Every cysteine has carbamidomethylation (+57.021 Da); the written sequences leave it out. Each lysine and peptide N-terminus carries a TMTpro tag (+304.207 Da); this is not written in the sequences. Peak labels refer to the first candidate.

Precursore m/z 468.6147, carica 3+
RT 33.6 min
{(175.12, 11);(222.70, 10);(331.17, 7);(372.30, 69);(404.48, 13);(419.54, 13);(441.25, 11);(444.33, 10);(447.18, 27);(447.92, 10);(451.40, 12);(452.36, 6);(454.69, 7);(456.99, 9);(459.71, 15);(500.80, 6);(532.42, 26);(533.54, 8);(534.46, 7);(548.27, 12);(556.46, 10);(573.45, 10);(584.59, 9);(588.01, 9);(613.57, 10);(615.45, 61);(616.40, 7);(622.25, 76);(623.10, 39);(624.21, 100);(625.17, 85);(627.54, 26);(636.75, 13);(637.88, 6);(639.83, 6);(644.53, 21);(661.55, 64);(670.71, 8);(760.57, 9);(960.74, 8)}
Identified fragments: y(6)++ = 372.30, b(3)+ = 661.55, b(8)++ = 615.45, b(2)+ = 532.42, y(5)+ = 644.53, b(1)+ = 404.48, y(1)+ = 175.12, y(3)+ = 444.33, y(3)++ = 222.70, y(4)-NH3+ = 556.46, y(4)+ = 573.45, b(4)+ = 760.57, b(6)+ = 960.74, b(2)+ 13C = 533.54, y(2)+ = 331.17, y(8)++ = 500.80
Matches:
  VQEVAELRR, 0.99
Modified residues: only the fixed ones | Formula: C54[13C]7H107N17[15N]2O18 | Monoisotopic mass: 1402.8217 Da | Error: +0.4 ppm | Organism: Homo sapiens | Precursor neutral mass: 1402.822 Da | Residues whose order the peaks leave open: none

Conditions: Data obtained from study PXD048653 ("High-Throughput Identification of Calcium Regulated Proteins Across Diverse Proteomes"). Organism: Homo sapiens. Recorded for this sample: strain: HEK293T; material: cell lysate, soluble fraction after heating; treatment: thermal gradient 42-62 °C (PISA). The proteins had been digested by trypsin. Instrument: Orbitrap Eclipse; fragmentation: CID. Low-resolution MS/MS; allow 0.5 m/z on fragment masses.